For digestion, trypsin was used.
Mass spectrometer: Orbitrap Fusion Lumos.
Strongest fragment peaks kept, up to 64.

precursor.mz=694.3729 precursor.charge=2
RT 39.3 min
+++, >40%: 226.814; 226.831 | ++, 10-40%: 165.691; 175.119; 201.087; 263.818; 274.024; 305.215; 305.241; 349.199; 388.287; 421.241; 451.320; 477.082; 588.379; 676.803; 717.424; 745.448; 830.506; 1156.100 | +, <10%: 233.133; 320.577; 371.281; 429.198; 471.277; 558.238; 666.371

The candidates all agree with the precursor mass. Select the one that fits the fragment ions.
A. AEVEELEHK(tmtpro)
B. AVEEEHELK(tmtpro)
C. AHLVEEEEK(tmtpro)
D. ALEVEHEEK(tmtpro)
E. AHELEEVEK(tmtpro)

Answer A: AEVEELEHK(tmtpro). Count the b and y ions that match: 7 for A, 4 for B, 1 for C, 1 for D and 1 for E.

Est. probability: 99%
Peaks accounted for: 451.320 = y1; 588.379 = y2; 717.424 = y3; 830.506 = y4; 201.087 = b2; 429.198 = b4; 558.238 = b5; 471.277 = y5-H2O++; 305.215 = tag ion